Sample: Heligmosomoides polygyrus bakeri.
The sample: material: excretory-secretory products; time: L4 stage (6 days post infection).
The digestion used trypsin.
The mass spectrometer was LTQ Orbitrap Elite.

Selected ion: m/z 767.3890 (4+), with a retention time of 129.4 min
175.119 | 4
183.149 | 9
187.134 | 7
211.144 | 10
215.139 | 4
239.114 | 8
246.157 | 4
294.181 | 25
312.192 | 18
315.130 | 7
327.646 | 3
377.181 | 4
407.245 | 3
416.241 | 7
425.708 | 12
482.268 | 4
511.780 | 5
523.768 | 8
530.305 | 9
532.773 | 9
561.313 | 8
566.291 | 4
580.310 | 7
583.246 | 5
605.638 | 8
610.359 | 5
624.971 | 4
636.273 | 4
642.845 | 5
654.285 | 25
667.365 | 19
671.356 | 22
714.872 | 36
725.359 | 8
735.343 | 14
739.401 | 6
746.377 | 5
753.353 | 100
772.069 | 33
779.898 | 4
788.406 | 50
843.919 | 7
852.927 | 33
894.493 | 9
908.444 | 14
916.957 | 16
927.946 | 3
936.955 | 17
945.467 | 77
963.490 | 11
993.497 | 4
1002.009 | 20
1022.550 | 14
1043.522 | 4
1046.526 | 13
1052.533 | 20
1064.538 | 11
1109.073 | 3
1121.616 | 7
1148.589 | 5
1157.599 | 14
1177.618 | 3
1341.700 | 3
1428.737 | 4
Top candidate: THTQDAVPLTLGQEFSGYVQQVHNGIAR
P(correct): 99%
Alternative assignments: none
Formula: C134H208N40O43; Precursor mass error: -1.6 ppm; Backbone bonds with an ion: 21 of 27; Protein's organism: Heligmosomoides polygyrus
Annotated peaks:
m/z 753.35: b7
m/z 945.47: y17^2
m/z 788.41: y14^2
m/z 714.87: y13^2
m/z 772.07: y21^3
m/z 852.93: y15^2
m/z 294.18: PLT-18 internal
m/z 654.29: b6
m/z 671.36: y12^2
m/z 1052.53: y19^2
m/z 1002.01: y18^2
m/z 667.37: y6
m/z 312.19: PLT internal
m/z 936.96: y17-17^2
m/z 916.96: y16^2
m/z 908.44: y16-17^2
m/z 1157.60: y21^2
m/z 1022.55: y9
m/z 735.34: b7-18
m/z 1046.53: b10-18
m/z 425.71: b8^2
m/z 963.49: b9
m/z 1064.54: b10
m/z 211.14: PL internal
m/z 894.49: y8
m/z 530.31: y5
m/z 532.77: b10^2
m/z 183.15: PL-28 internal
m/z 561.31: y10^2
m/z 725.36: a7
m/z 523.77: b10-18^2
m/z 239.11: b2
m/z 843.92: y15-18^2
m/z 1121.62: y10
m/z 315.13: QDA internal
m/z 580.31: b11-18^2
m/z 642.85: y11^2
m/z 583.25: b5
m/z 610.36: PLTLGQ internal
m/z 511.78: y9^2
m/z 746.38: b14^2
m/z 1148.59: y21-18^2
m/z 246.16: y2
m/z 636.27: b6-18
m/z 377.18: b7^2
m/z 215.14: LT internal
m/z 779.90: y14-17^2
m/z 993.50: y18-17^2
m/z 175.12: y1
m/z 1043.52: y19-18^2
m/z 1428.74: y13
m/z 327.65: b6^2
m/z 1341.70: y12
m/z 1109.07: y20^2
m/z 1177.62: b11